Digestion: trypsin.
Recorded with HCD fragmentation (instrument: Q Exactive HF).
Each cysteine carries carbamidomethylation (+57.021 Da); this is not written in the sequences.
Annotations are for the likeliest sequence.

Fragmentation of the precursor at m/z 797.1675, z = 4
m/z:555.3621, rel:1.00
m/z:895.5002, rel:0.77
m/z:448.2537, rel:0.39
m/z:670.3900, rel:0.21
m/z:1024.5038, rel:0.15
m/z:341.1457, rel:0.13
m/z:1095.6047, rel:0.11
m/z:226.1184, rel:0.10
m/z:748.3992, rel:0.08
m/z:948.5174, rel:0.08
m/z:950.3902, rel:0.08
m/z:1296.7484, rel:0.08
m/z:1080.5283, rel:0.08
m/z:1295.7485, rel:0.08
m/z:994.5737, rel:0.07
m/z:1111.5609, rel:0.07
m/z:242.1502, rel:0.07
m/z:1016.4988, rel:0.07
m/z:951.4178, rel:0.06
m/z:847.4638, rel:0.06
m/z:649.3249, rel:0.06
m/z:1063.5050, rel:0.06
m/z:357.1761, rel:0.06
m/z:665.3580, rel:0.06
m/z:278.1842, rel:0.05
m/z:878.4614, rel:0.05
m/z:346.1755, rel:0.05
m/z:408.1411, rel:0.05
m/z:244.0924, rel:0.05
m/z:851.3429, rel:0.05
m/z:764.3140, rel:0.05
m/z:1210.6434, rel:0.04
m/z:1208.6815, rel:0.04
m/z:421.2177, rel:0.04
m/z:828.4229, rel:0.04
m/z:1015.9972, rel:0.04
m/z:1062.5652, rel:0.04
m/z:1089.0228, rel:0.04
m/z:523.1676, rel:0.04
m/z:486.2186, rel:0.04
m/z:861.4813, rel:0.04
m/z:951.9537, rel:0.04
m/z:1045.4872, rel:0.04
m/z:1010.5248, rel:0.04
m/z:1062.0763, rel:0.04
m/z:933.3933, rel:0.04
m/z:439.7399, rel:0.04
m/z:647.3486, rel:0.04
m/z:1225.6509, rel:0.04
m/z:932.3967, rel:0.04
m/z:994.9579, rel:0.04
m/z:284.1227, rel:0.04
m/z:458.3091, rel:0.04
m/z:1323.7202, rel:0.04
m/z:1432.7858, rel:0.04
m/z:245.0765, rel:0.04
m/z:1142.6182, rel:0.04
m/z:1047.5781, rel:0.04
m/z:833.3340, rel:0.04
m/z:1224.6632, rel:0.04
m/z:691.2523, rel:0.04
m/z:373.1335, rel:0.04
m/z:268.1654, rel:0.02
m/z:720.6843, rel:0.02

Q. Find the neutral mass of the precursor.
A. 3184.641 Da, calculated as (m/z − 1.00728) × 4.

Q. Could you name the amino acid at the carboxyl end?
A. Residue: arginine (R).

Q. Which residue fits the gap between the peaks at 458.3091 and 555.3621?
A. A gap of 97.0530 fits proline (P), residue mass 97.0528.

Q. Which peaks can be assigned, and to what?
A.
458.31 → y4+
555.36 → y5+
278.18 → y5++
670.39 → y6+
895.50 → y8+
448.25 → y8++
994.57 → y9+
1095.60 → y10+
1208.68 → y11+
1295.75 → y12+
1432.79 → y13+
1062.08 → y19++
242.15 → b2+
357.18 → b3+
486.22 → b4+
764.31 → b6+
851.34 → b7+
1063.51 → b9+
878.46 → y8-NH3+
439.74 → y8-NH3++
833.33 → b7-H2O+
932.40 → b8-H2O+
933.39 → b8-NH3+
1045.49 → b9-H2O+
226.12 → int PQ
244.09 → int QD
245.08 → int DE
268.17 → int PAV
284.12 → int DPA
341.15 → int PQD
373.13 → int QDE
408.14 → int DEY
523.17 → int DEYD
1296.75 → y12+ isotope

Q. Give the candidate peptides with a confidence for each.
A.
1. LQDEYDSVLYSIVDLHSITVPQDPAVLR 0.99

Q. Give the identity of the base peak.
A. m/z 555.3621 represents y5+, namely the last 5 residues (PAVLR), charge 1+.

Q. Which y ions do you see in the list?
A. y4, y5, y6, y8, y9, y10, y11, y12, y13 and y19.